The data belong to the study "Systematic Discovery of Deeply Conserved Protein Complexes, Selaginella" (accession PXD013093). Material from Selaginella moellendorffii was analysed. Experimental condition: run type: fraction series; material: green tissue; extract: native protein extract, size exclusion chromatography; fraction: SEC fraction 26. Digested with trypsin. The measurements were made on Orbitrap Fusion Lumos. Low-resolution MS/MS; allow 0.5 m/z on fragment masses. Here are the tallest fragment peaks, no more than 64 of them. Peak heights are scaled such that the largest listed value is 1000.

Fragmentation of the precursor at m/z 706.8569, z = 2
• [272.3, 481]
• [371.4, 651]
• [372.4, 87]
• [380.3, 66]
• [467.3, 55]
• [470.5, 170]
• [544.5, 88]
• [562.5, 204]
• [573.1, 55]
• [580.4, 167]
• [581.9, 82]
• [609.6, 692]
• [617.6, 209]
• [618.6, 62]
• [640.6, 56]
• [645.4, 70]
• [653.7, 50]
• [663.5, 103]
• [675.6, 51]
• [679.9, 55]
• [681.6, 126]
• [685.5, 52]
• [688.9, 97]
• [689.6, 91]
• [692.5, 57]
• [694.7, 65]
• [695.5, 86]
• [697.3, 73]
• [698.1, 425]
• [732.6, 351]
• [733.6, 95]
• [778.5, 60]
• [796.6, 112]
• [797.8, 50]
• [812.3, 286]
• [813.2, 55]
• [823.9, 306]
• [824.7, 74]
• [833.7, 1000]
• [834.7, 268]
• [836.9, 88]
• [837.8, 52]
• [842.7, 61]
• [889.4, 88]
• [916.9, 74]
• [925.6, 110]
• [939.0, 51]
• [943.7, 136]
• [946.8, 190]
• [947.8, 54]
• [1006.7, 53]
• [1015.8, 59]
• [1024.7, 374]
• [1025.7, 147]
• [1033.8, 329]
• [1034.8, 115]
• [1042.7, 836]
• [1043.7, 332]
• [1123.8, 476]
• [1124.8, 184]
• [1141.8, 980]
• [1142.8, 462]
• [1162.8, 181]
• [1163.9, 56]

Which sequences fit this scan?
SYESLTDFVVPR
Est. probability: 0.99

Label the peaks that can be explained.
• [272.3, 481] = y(2)
• [371.4, 651] = y(3)
• [372.4, 87] = y(3) M+1
• [380.3, 66] = b(3)
• [467.3, 55] = b(4)
• [470.5, 170] = y(4)
• [544.5, 88] = none
• [562.5, 204] = b(5)-H2O
• [573.1, 55] = none
• [580.4, 167] = b(5)
• [581.9, 82] = none
• [609.6, 692] = none
• [617.6, 209] = y(5)
• [618.6, 62] = y(5) M+1
• [640.6, 56] = none
• [645.4, 70] = none
• [653.7, 50] = none
• [663.5, 103] = b(6)-H2O or y(11)++
• [675.6, 51] = none
• [679.9, 55] = none
• [681.6, 126] = b(6)
• [685.5, 52] = none
• [688.9, 97] = none
• [689.6, 91] = none
• [692.5, 57] = none
• [694.7, 65] = none
• [695.5, 86] = none
• [697.3, 73] = none
• [698.1, 425] = precursor-H2O++
• [732.6, 351] = y(6)
• [733.6, 95] = y(6) M+1
• [778.5, 60] = b(7)-H2O
• [796.6, 112] = b(7)
• [797.8, 50] = b(7) M+1
• [812.3, 286] = none
• [813.2, 55] = none
• [823.9, 306] = none
• [824.7, 74] = none
• [833.7, 1000] = y(7)
• [834.7, 268] = y(7) M+1
• [836.9, 88] = none
• [837.8, 52] = none
• [842.7, 61] = none
• [889.4, 88] = none
• [916.9, 74] = none
• [925.6, 110] = b(8)-H2O
• [939.0, 51] = none
• [943.7, 136] = b(8)
• [946.8, 190] = y(8)
• [947.8, 54] = y(8) M+1
• [1006.7, 53] = none
• [1015.8, 59] = y(9)-H2O
• [1024.7, 374] = b(9)-H2O
• [1025.7, 147] = b(9)-H2O M+1
• [1033.8, 329] = y(9)
• [1034.8, 115] = y(9) M+1
• [1042.7, 836] = b(9)
• [1043.7, 332] = b(9) M+1
• [1123.8, 476] = b(10)-H2O
• [1124.8, 184] = b(10)-H2O M+1
• [1141.8, 980] = b(10)
• [1142.8, 462] = b(10) M+1
• [1162.8, 181] = y(10)
• [1163.9, 56] = y(10) M+1

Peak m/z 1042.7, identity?
You are looking at b(9) at m/z 1042.7, which corresponds to the first 9 residues (SYESLTDFV), charge 1+.

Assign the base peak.
What appears at m/z 833.7 is y(7), namely the last 7 residues (TDFVVPR), charge 1+.